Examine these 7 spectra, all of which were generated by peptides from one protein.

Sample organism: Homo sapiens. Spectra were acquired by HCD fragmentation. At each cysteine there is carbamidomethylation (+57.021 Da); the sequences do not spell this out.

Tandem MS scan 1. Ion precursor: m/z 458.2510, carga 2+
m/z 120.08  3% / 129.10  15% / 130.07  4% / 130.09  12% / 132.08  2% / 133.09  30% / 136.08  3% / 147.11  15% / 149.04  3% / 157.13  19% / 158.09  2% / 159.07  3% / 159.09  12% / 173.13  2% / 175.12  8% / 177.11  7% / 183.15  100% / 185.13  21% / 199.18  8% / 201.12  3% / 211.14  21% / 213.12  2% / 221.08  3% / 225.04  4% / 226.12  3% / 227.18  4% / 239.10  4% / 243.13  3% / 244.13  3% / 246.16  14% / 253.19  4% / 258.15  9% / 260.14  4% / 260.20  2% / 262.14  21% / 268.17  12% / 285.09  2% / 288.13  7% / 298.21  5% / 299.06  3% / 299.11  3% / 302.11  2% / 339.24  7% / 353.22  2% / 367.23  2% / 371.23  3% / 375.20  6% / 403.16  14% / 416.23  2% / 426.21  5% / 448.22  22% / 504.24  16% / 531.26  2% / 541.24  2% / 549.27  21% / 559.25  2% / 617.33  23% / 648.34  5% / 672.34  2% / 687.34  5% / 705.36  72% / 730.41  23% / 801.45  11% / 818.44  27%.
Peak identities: 147.11 = y1 | 262.14 = y2 | 448.22 = y3 | 549.27 = y4 | 648.34 = y5 | 705.36 = y6 | 818.44 = y7 | 211.14 = b2 | 268.17 = b3 | 367.23 = b4 | 129.10 = y1-H2O | 130.09 = y1-NH3 | 244.13 = y2-H2O | 531.26 = y4-H2O | 687.34 = y6-H2O | 183.15 = a2 | 339.24 = a4 | 173.13 = internal VT-CO | 201.12 = internal VT | 258.15 = internal GVT | 260.14 = internal TW-CO | 288.13 = internal TW | 302.11 = internal WD | 371.23 = internal LGVT | 403.16 = internal TWD | 159.09 = imm(W)
Candidate: PLGVTWDK [almost certain]

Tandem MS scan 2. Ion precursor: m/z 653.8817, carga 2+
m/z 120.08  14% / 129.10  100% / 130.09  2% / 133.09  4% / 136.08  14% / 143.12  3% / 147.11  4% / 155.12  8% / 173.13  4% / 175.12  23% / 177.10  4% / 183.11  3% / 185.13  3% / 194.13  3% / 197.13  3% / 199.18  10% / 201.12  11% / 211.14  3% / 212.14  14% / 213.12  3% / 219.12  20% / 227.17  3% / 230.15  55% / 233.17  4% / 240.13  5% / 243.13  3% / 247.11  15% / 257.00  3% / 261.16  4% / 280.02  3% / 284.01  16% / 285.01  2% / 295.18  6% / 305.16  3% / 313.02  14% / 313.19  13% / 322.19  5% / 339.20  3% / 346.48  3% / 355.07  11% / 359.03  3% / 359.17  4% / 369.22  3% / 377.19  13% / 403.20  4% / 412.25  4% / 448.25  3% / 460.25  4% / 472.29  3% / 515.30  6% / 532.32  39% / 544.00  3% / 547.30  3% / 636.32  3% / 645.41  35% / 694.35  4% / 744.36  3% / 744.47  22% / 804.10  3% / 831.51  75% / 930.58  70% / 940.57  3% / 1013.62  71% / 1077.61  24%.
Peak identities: 175.12 = y1 | 322.19 = y2 | 532.32 = y4 | 645.41 = y5 | 744.47 = y6 | 831.51 = y7 | 930.58 = y8 | 1077.61 = y9 | 230.15 = b2 | 377.19 = b3 | 305.16 = y2-NH3 | 515.30 = y4-NH3 | 1013.62 = y9-CH4SO | 212.14 = b2-H2O | 213.12 = b2-NH3 | 313.19 = b3-CH4SO | 359.17 = b3-H2O | 412.25 = b4-CH4SO | 211.14 = internal LP | 219.12 = internal M(ox)V-CO | 233.17 = internal IF-CO | 247.11 = internal M(ox)V | 261.16 = internal IF | 120.08 = imm(F)
Candidate: TKM(ox)VSVLPIFR [almost certain]

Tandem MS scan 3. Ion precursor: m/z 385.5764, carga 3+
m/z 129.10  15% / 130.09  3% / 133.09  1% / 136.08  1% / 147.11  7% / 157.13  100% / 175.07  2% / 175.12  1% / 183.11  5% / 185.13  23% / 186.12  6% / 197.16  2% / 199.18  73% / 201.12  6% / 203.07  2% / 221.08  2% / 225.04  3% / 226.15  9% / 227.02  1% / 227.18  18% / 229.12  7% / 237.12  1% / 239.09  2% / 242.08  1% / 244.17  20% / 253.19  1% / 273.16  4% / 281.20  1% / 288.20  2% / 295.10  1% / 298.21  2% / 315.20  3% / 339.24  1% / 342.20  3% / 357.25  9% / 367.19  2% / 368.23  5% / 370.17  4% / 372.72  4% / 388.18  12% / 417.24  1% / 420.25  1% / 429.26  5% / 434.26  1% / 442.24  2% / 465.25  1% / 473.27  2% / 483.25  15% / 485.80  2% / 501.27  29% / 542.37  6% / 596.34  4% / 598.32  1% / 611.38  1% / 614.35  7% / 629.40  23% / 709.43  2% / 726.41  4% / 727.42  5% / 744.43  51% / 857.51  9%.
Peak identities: 147.11 = y1 | 244.17 = y2 | 357.25 = y3 | 542.37 = y5 | 629.40 = y6 | 315.20 = y6++ | 744.43 = y7 | 372.72 = y7++ | 857.51 = y8 | 429.26 = y8++ | 485.80 = y9++ | 185.13 = b2 | 298.21 = b3 | 129.10 = y1-H2O | 130.09 = y1-NH3 | 226.15 = y2-H2O | 339.24 = y3-H2O | 611.38 = y6-H2O | 726.41 = y7-H2O | 420.25 = y8-H2O++ | 157.13 = a2 | 175.07 = internal DS-CO | 186.12 = internal GK | 199.18 = internal LL-CO | 201.12 = internal LD-CO | 203.07 = internal DS | 227.18 = internal LL | 229.12 = internal LD | 273.16 = internal SGK | 342.20 = internal LLD | 388.18 = internal DSGK
Candidate: ALLLDSGKLPK [almost certain]

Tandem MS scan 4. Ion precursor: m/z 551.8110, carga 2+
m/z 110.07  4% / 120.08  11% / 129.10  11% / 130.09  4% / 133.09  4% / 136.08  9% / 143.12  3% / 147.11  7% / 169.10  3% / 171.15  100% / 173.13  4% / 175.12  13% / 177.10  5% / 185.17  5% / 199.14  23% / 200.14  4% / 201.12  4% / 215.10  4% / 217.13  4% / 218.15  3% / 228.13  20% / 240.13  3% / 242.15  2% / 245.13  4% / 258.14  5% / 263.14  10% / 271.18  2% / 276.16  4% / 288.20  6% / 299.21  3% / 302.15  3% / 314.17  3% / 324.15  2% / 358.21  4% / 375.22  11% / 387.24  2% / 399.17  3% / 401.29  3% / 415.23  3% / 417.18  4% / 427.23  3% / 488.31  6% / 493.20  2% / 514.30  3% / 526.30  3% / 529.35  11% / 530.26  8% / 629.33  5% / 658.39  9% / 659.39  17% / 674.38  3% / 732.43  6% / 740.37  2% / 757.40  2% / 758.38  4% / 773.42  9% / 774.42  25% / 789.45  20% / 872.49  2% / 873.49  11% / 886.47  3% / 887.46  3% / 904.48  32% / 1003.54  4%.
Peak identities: 147.11 = y1 | 276.16 = y2 | 375.22 = y3 | 488.31 = y4 | 732.43 = y6 | 789.45 = y7 | 904.48 = y8 | 1003.54 = y9 | 199.14 = b2 | 314.17 = b3 | 129.10 = y1-H2O | 130.09 = y1-NH3 | 258.14 = y2-H2O | 886.47 = y8-H2O | 887.46 = y8-NH3 | 171.15 = a2 | 215.10 = internal VD | 217.13 = internal PF-CO | 245.13 = internal PF | 302.15 = internal GPF | 358.21 = internal PFL | 415.23 = internal GPFL | 417.18 = internal DGPF | 120.08 = imm(F)
Candidate: VVDGPFLVEK [almost certain]

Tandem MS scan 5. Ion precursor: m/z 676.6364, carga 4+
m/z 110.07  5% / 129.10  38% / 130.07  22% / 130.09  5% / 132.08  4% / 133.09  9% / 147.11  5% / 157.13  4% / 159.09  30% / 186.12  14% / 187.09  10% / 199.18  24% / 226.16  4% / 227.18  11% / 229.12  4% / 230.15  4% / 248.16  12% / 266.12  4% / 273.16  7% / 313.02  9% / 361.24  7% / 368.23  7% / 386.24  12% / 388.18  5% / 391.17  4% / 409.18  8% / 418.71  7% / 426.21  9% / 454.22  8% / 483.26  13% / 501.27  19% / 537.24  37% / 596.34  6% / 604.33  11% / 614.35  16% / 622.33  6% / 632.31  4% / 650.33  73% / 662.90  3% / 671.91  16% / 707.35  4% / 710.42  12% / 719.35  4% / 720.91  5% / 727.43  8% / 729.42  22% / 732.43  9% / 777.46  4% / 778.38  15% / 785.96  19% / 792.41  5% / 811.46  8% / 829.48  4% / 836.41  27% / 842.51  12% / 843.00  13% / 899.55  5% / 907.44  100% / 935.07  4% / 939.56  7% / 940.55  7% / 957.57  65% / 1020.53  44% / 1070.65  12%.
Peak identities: 147.11 = y1 | 248.16 = y2 | 361.24 = y3 | 604.33 = y5 | 732.43 = y6 | 957.57 = y8 | 1070.65 = y9 | 671.91 = y12++ | 729.42 = y13++ | 785.96 = y14++ | 842.51 = y15++ | 409.18 = b4 | 537.24 = b5 | 650.33 = b6 | 836.41 = b7 | 418.71 = b7++ | 907.44 = b8 | 454.22 = b8++ | 1020.53 = b9 | 129.10 = y1-H2O | 130.09 = y1-NH3 | 230.15 = y2-H2O | 939.56 = y8-H2O | 940.55 = y8-NH3 | 662.90 = y12-H2O++ | 391.17 = b4-H2O | 632.31 = b6-H2O | 622.33 = a6 | 186.12 = internal GK | 199.18 = internal LL-CO | 226.16 = internal PK | 227.18 = internal LL | 229.12 = internal LD | 266.12 = internal HQ | 273.16 = internal SGK | 386.24 = internal SGKL | 388.18 = internal DSGK | 710.42 = internal PKKNEL | 110.07 = imm(H) | 159.09 = imm(W) | 843.00 = y15++ isotope
Candidate: (ac)-AGTHQIWALLLDSGKLPKKNELTK [almost certain]

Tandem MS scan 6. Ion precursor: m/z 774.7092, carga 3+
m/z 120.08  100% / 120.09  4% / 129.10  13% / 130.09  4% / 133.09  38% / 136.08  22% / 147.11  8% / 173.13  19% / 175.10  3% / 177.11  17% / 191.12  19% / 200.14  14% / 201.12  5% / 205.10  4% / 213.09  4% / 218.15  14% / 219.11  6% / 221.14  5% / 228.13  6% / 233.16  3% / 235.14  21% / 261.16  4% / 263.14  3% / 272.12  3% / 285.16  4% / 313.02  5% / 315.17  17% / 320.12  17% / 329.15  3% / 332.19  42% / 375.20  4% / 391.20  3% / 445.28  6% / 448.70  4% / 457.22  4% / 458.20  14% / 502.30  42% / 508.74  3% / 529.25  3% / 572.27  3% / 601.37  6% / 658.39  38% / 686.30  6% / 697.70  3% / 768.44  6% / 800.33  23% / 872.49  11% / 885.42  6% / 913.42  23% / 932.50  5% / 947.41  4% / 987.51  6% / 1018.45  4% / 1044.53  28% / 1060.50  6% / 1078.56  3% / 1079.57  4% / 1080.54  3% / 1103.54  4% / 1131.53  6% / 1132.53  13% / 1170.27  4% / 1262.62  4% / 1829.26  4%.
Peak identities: 147.11 = y1 | 218.15 = y2 | 332.19 = y3 | 445.28 = y4 | 502.30 = y5 | 601.37 = y6 | 658.39 = y7 | 872.49 = y9 | 987.51 = y10 | 1044.53 = y11 | 1262.62 = y13 | 458.20 = b4 | 686.30 = b6 | 800.33 = b7 | 913.42 = b8 | 457.22 = b8++ | 1060.50 = b9 | 1131.53 = b10 | 129.10 = y1-H2O | 130.09 = y1-NH3 | 200.14 = y2-H2O | 201.12 = y2-NH3 | 315.17 = y3-NH3 | 448.70 = b8-NH3++ | 885.42 = a8 | 1103.54 = a10 | 191.12 = internal FA-CO | 205.10 = internal FG | 213.09 = internal DP | 219.11 = internal FA | 228.13 = internal NL | 233.16 = internal LF-CO | 261.16 = internal LF | 272.12 = internal GDV | 285.16 = internal GIN | 320.12 = internal FGD | 329.15 = internal DGVG | 375.20 = internal NLF | 120.08 = imm(F)
Candidate: GERDPMNLFAFGDVDGVGINAK [almost certain]

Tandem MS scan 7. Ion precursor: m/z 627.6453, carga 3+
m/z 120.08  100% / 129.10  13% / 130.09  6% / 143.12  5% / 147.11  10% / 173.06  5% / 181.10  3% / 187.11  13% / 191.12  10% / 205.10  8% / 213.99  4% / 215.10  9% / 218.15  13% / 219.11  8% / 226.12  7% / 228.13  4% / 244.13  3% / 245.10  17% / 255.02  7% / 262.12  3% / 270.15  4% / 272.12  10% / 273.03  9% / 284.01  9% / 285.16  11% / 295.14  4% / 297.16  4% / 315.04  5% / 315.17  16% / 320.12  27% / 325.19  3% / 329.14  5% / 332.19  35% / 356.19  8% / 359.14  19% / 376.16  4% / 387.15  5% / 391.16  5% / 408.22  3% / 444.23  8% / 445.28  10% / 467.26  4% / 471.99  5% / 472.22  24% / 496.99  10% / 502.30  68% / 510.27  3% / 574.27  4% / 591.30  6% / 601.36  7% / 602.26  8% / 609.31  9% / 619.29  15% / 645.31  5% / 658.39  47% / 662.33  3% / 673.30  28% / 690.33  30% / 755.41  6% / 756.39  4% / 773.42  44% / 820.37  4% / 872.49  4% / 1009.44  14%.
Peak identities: 147.11 = y1 | 218.15 = y2 | 332.19 = y3 | 445.28 = y4 | 502.30 = y5 | 601.36 = y6 | 658.39 = y7 | 773.42 = y8 | 872.49 = y9 | 245.10 = b2 | 359.14 = b3 | 472.22 = b4 | 619.29 = b5 | 690.33 = b6 | 1009.44 = b9 | 129.10 = y1-H2O | 130.09 = y1-NH3 | 315.17 = y3-NH3 | 755.41 = y8-H2O | 756.39 = y8-NH3 | 181.10 = b2-CH4SO | 295.14 = b3-CH4SO | 408.22 = b4-CH4SO | 602.26 = b5-NH3 | 673.30 = b6-NH3 | 820.37 = b7-NH3 | 444.23 = a4 | 591.30 = a5 | 662.33 = a6 | 173.06 = internal GD | 187.11 = internal DV-CO | 191.12 = internal FA-CO | 205.10 = internal FG | 215.10 = internal DV | 219.11 = internal FA | 228.13 = internal NL | 272.12 = internal GDV | 285.16 = internal GIN | 320.12 = internal FGD | 329.14 = internal DGVG | 356.19 = internal GINA | 387.15 = internal GDVD | 391.16 = internal AFGD | 120.08 = imm(F)
Candidate: PM(ox)NLFAFGDVDGVGINAK [almost certain]

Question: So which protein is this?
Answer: NHL repeat-containing protein 2 (NHLRC2, Q8NBF2).

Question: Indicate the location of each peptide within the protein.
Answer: AGTHQIWALLLDSGKLPKKNELTK (361-384), ALLLDSGKLPK (368-378), GERDPMNLFAFGDVDGVGINAK (452-473), PMNLFAFGDVDGVGINAK (456-473), PLGVTWDK (477-484), TKMVSVLPIFR (563-573), VVDGPFLVEK (578-587).

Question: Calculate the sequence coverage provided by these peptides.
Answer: The peptides cover 75 of the 726 residues, i.e. 10%.